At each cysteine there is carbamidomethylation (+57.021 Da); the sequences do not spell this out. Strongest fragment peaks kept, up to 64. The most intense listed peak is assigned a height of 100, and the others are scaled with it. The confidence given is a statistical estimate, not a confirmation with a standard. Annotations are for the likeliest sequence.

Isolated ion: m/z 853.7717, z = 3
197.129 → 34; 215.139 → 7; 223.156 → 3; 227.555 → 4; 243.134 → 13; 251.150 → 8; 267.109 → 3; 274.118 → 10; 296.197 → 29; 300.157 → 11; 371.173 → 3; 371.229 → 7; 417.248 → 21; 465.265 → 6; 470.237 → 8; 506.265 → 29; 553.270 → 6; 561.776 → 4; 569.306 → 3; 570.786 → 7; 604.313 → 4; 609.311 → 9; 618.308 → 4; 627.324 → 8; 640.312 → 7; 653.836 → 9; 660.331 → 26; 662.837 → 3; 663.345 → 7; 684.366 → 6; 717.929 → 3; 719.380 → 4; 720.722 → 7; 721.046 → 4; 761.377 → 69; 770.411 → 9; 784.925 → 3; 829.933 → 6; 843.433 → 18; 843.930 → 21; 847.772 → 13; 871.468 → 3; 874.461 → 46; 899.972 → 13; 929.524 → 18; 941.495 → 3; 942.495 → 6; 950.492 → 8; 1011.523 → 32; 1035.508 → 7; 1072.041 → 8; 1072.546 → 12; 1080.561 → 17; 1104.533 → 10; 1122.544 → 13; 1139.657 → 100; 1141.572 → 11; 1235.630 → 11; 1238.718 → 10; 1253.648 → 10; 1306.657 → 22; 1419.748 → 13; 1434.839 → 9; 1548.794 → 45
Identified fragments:
y3 417.25
y6 660.33
y7 761.38
y8 874.46
y9 1011.52
y9 2+ 506.27
y10 2+ 570.79
y11 1253.65
y11 2+ 627.32
y12 2+ 662.84
y13 2+ 719.38
b9 1035.51
b10 1122.54
b10 2+ 561.78
b11 1235.63
b12 1306.66
b12 2+ 653.84
b13 1419.75
b14 1548.79
b15 2+ 843.43
b16 2+ 899.97
b17 2+ 950.49
b20 2+ 1072.04
b10-H2O 1104.53
b10-NH3 2+ 553.27
b11-H2O 2+ 609.31
b17-H2O 2+ 941.50
precursor-H2O 3+ 847.77
int(LT-H2O) 197.13
int(LT) 215.14
int(HL-CO) 223.16
int(LE) 243.13
int(HL) 251.15
int(EH) 267.11
int(ADL) 300.16
b15 2+ 13C 843.93
b20 2+ 13C 1072.55
Proposed peptide: ASETVRDYLSLALEHLTGADLER
Reliability: 90%
Calculated mass: 2558.2976 Da
Error: -1.7 ppm
Matched intensity: 65%
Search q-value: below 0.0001
Protein's organism: Myxococcus xanthus
Neutral mass: 2558.293 Da
Residues the ladder does not order: A1-L9, G18-D20, L21-R23
Probably mixed in: SWPVVPLPAFSVGPVR [z=2] - b2 274.12, b3 371.17, b4 470.24, b5 569.31, y9 929.52, y11 1139.66, y12 1238.72, y14 1434.84

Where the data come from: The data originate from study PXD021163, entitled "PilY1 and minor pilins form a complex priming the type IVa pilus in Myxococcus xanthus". Derived from Myxococcus xanthus DK 1622. Experimental condition: strain: DK1622 derivative. Digestion enzyme: trypsin. Acquired on Q Exactive.